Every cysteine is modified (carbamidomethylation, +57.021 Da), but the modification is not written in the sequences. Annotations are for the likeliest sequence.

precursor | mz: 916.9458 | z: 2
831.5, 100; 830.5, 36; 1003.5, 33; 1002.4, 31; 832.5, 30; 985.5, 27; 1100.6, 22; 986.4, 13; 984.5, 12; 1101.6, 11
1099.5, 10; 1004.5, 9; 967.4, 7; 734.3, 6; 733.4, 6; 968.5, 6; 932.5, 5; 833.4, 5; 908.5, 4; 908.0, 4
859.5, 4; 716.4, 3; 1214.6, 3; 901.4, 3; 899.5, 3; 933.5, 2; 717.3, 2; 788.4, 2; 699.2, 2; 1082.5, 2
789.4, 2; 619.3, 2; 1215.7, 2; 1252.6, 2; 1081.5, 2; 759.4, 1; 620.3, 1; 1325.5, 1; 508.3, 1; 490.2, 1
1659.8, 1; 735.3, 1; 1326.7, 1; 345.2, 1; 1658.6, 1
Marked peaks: [(345.2, "y3 +GIR"), (508.3, "y4 +Y"), (734.3, "y6 +PQ(deam)"), (831.5, "y7 +P"), (932.5, "y8 +T"), (1003.5, "y9 +A"), (1100.6, "y10 +P"), (1214.6, "y11 +N"), (733.4, "b6"), (830.5, "b7 +P"), (901.4, "b8 +A"), (1002.4, "b9 +T"), (1099.5, "b10 +P"), (984.5, "b9-H2O"), (985.5, "b9-NH3"), (1081.5, "b10-H2O"), (908.0, "precursor-H2O^2"), (735.3, "y6 13C"), (832.5, "y7 13C"), (933.5, "y8 13C"), (986.4, "b9-NH3 13C"), (1004.5, "y9 13C"), (1101.6, "y10 13C"), (1215.7, "y11 13C")]
Call: FNIDENPATPPQ(deam)YGIR
How sure: 0.95
PTMs: deamidation on Q12
Elemental formula: C82H121N21O27
Calculated mass: 1831.8741 Da
Precursor mass error: +1.6 ppm
Explained intensity: 87%
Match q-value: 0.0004
Source protein: Thioredoxin (BAE27_12765, A0A1E7YK87)
Taxon: Acidithiobacillus caldus
Order taken from the database: F1-E5, P11-Q12, G14-R16

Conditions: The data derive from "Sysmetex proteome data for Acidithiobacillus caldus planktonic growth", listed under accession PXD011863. Sample source (organism): Acidithiobacillus caldus. Sample details: material: planktonic cells. Protease used: trypsin. Acquisition instrument: LTQ Orbitrap Elite. Fragment masses are of low resolution, good to about 0.5 m/z.